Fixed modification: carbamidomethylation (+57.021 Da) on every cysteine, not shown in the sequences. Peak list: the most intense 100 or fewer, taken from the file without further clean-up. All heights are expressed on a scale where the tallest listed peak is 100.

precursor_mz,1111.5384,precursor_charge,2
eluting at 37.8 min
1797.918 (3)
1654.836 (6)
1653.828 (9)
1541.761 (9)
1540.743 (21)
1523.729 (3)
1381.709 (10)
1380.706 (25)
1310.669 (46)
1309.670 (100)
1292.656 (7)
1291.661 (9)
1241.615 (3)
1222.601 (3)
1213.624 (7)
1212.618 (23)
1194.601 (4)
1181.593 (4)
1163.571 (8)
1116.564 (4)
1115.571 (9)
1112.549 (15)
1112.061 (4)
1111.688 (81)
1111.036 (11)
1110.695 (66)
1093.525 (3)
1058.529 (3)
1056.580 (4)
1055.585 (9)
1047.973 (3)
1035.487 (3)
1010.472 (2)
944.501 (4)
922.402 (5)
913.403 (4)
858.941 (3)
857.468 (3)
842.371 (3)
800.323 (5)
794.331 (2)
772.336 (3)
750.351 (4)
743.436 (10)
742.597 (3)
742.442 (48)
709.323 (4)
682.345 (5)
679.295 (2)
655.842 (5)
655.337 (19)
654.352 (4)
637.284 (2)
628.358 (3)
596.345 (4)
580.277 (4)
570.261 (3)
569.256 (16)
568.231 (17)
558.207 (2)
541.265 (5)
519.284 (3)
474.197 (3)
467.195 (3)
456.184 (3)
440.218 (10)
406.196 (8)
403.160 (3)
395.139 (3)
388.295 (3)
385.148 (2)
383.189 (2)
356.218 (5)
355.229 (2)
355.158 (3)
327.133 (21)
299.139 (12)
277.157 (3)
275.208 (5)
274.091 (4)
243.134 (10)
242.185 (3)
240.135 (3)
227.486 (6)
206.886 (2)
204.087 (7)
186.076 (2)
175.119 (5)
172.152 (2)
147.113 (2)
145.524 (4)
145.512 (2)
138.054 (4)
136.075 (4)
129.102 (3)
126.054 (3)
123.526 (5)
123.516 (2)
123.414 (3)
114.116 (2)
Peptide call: YYLELCAPPGNSDPEQLKK (confidence 99%)
Modified residues: only the fixed ones; Chemical formula: C99H152N24O32S; Precursor mass error: -4.6 ppm; Matched intensity: 58%; From protein: PGM2 protein (PGM2, A6QQ11); Location: 583-601; Measured neutral mass: 2221.062 Da
Fragment assignments: 1309.67 y12, 742.44 y6, 1310.67 y12 M+1, 1380.71 y13, 1212.62 y11, 327.13 b2, 1540.74 y14, 655.34 y12(2+), 568.23 int. PPGNSD, 569.26 b4, 299.14 a2, 243.13 int. LE, 1381.71 y13 M+1, 440.22 b3, 1291.66 y12-H2O, 1115.57 y10, 1653.83 y15, 406.20 int. YLE, 1213.62 y11 M+1, 1292.66 y12-H2O M+1, 1654.84 y15 M+1, 356.22 int. LEL, 655.84 y12(2+) M+1, 275.21 y2, 682.35 b5, 541.27 a4, 654.35 a5, 136.08 imm Y, 944.50 y8, 913.40 b7, 1194.60 y11-H2O, 388.30 y3, 129.10 y1-H2O, 842.37 b6, 1523.73 y14-NH3, 474.20 int. ELCA, 355.16 int. PEQ, 857.47 y7, 1058.53 y9, 628.36 y5-NH3, 242.19 int. LK, 570.26 b4 M+1, 1010.47 b8, 147.11 y1

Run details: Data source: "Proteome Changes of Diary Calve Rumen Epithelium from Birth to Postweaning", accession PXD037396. The analysed material came from Bos taurus. Sample conditions: strain: Holstein; material: rumen epithelium. Proteolysis was carried out with trypsin. Run on Q Exactive HF, fragmented with HCD.